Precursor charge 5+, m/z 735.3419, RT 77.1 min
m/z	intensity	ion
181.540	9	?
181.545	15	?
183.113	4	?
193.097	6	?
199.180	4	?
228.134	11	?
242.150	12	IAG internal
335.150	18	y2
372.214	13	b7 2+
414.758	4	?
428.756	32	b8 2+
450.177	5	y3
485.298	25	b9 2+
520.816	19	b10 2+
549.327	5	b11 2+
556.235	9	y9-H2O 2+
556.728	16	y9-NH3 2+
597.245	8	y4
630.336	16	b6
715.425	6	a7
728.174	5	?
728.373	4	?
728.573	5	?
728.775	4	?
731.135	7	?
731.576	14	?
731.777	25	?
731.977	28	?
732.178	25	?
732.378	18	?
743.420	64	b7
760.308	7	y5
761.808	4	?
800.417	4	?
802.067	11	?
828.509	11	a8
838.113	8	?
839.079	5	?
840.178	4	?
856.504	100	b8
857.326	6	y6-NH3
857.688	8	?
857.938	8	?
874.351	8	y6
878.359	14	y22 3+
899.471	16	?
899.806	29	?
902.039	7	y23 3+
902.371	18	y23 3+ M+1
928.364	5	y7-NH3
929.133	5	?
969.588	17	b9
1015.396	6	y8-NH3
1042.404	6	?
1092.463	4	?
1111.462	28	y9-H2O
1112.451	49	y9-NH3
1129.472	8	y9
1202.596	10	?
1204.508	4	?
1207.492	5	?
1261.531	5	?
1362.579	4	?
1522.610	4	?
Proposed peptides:
- RPYGVGLLIAGYDDMGPHIFQT(-h2o)C(cam)PSANYFDC(cam)R, probability 15%
- RPYGVGLLIAGYD(-h2o)DMGPHIFQTC(cam)PSANYFDC(cam)R, probability 10%
- RPYGVGLLIAGYDD(-h2o)MGPHIFQTC(cam)PSANYFDC(cam)R, probability 10%
- RPYGVGLLIAGYDDMGPHIFQTC(cam)PS(-h2o)ANYFDC(cam)R, probability 10%
The site of the modification is ambiguous.
Precursor neutral mass: 3671.673 Da

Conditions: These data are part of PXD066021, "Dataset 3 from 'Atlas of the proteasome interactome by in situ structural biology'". This one is from Homo sapiens. The sample: strain: HCT116; material: cells; genotype: RPN11 biotin-TEV tagged knock-in; treatment: in situ SDA UV crosslinking. Proteolysis was carried out with trypsin. Spectrometer: Orbitrap Eclipse.